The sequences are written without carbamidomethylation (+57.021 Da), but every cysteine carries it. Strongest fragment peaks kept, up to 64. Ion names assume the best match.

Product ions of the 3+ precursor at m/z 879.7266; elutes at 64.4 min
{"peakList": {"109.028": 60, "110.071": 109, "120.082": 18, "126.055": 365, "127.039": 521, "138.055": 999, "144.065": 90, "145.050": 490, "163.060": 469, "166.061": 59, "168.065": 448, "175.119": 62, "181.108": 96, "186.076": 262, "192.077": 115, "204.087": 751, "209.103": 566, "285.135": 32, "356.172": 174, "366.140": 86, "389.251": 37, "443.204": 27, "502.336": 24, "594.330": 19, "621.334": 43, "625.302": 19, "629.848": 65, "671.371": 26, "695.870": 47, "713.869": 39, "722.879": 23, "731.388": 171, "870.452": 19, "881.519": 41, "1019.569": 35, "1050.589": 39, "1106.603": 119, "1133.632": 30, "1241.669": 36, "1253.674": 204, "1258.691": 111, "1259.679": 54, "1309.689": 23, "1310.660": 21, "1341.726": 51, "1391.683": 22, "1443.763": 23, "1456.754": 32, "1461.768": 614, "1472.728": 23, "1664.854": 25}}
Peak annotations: 175.12 y1 | 389.25 y3 | 502.34 y4 | 1050.59 y9 | 594.33 y10 2+ | 209.10 b2 | 356.17 b3 | 443.20 b4 | 870.45 b8 | 181.11 a2 | 138.06 HexNAc fragment | 144.07 HexNAc fragment | 168.07 HexNAc-2H2O | 186.08 HexNAc-H2O | 204.09 HexNAc | 366.14 HexHexNAc | 629.85 Y0 2+ | 731.39 Y1 2+ | 1258.69 Y0 | 1461.77 Y1 | 1664.85 Y2 | 285.14 int HF | 110.07 Imm-H | 120.08 Imm-F
Rank 1: AHFSSLN(HexNAc2Hex6)LTIR 0.90
Chemical formula: C108H177N19O56; Calculated monoisotopic mass: 2636.1587 Da; Intensity explained: 62%; From protein: Integrin alpha-1 (Itga1, Q3V3R4); Location: 1096-1106; Organism: Mus musculus; Order taken from the database: S5-N7, T9-I10

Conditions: The material is from Mus musculus. Recorded for this sample: material: stomach. Digestion: trypsin. MS instrument: LTQ Orbitrap Velos.